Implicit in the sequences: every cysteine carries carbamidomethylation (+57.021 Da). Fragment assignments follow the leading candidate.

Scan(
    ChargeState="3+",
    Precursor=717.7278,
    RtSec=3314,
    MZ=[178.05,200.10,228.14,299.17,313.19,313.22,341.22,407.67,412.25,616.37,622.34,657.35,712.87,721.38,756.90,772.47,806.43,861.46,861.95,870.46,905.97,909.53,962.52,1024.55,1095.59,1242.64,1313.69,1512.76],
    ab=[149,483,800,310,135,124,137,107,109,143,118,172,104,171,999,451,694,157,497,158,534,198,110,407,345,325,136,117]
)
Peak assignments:
y6	616.37
y8	772.47
y10	1024.55
y11	1095.59
y13	1313.69
y13++	657.35
y14++	721.38
y15++	756.90
y16++	806.43
y17++	870.46
y18++	905.97
y19++	962.52
b3	228.14
b4	341.22
b5	412.25
b10	909.53
b13	1242.64
y14-NH3++	712.87
y17-H2O++	861.46
y17-NH3++	861.95
a4	313.22
internal-AQ	200.10
internal-AQV	299.17
internal-LAQ	313.19
Best hit: AGVLAQVAQAFADHGVSIAAVR [high]
Mods: none; Chemical formula: C95H155N29O28; Precursor error: +0.9 ppm; Bonds covered: 13 of 21; From protein: Homoserine dehydrogenase (RAM_40040, A0A9R0P565); Species: Amycolatopsis mediterranei; Measured neutral mass: 2150.162 Da; Order not fixed by the main ion series: A1-V3, G15-V16, S17-R22

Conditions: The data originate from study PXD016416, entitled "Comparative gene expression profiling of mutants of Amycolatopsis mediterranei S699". Sample species: Amycolatopsis mediterranei S699. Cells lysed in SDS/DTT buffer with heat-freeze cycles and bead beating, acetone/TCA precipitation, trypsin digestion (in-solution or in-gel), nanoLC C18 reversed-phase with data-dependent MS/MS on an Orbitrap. Experimental condition: material: cells. The proteins had been digested by trypsin. The instrument used was Q Exactive.